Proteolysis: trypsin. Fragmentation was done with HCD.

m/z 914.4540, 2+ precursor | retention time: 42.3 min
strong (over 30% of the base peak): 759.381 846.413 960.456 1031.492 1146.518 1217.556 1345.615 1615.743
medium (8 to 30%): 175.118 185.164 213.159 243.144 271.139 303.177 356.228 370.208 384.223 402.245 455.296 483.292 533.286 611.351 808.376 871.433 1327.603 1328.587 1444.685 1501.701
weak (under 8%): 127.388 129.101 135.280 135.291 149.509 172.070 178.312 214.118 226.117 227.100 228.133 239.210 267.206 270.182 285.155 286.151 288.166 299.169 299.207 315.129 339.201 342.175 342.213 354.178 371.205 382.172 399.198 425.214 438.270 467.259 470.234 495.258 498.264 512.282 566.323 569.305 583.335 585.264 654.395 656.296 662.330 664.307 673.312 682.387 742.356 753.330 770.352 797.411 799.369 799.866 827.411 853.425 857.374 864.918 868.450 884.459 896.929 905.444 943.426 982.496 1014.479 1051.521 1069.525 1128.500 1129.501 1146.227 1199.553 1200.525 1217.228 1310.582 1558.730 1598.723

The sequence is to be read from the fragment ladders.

Since the precursor at m/z 914.4540 has charge 2+, its neutral mass is 1826.893 Da.

y ladder, read from the C-terminal end, beginning with water plus a proton (19.018):
y1 175.118: +156.100 = R
y2 303.177: +128.059 = Q
y3 402.245: +99.068 = V
y4 533.286: +131.041 = M
y5 662.330: +129.044 = E
y6 759.381: +97.051 = P
y7 846.413: +87.032 = S
y8 960.456: +114.043 = N
y9 1031.492: +71.036 = A
y10 1146.518: +115.026 = D
y11 1217.556: +71.038 = A
y12 1345.615: +128.059 = Q
y13 1444.685: +99.070 = V
y14 1501.701: +57.016 = G
y15 1558.730: +57.029 = G
y16 1615.743: +57.013 = G
Step from the final y ion to the whole peptide (MH+): 212.16 = a gap consistent with L/I + V

The b ions, taken from the N-terminus, build up from a proton (1.007):
b2 213.159: +212.152 = a gap consistent with L/I + V
b3 270.182: +57.023 = G
b? 384.223: +114.041 = perhaps N, or G + G
b? 483.292: +99.069 = V
b? 611.351: +128.059 = Q
b? 682.387: +71.036 = A
b? 797.411: +115.024 = D
b? 868.450: +71.039 = A
b? 982.496: +114.046 = N
b? 1069.525: +87.029 = S

These steps get as far as [212.152]GGGVQADANSPEMVQR, leaving the gaps open.

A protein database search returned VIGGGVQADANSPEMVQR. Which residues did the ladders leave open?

212.152 = VI (calculated 212.152)
Its calculated mass is 1826.894 Da, and the precursor gives 1826.893.

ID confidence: 0.99
Fragment ions: {"175.118": "y1 +R", "303.177": "y2 +Q", "402.245": "y3 +V", "533.286": "y4 +M", "662.330": "y5 +E", "759.381": "y6 +P", "846.413": "y7 +S", "960.456": "y8 +N", "1031.492": "y9 +A", "1146.518": "y10 +D", "1217.556": "y11 +A", "1345.615": "y12 +Q", "673.312": "y12²⁺", "1444.685": "y13 +V", "1501.701": "y14 +G", "1558.730": "y15 +G", "1615.743": "y16 +G", "808.376": "y16²⁺", "864.918": "y17²⁺ +I", "213.159": "b2 +VI", "270.182": "b3 +G", "384.223": "b5 +GG", "483.292": "b6 +V", "611.351": "b7 +Q", "682.387": "b8 +A", "797.411": "b9 +D", "868.450": "b10 +A", "982.496": "b11 +N", "1069.525": "b12 +S", "286.151": "y2-NH3", "742.356": "y6-NH3", "943.426": "y8-NH3", "1128.500": "y10-H2O", "1129.501": "y10-NH3", "1199.553": "y11-H2O", "1200.525": "y11-NH3", "1327.603": "y12-H2O", "1328.587": "y12-NH3", "664.307": "y12-H2O²⁺", "1598.723": "y16-NH3", "799.369": "y16-H2O²⁺", "799.866": "y16-NH3²⁺", "1051.521": "b12-H2O", "185.164": "a2", "356.228": "a5", "455.296": "a6", "654.395": "a8", "905.444": "prec-H2O²⁺", "172.070": "internal GGG", "214.118": "internal GGV", "227.100": "internal PE", "228.133": "internal VQ", "271.139": "internal GGGV", "285.155": "internal GVQ", "299.169": "internal VQA", "315.129": "internal QAD", "342.175": "internal GGVQ"}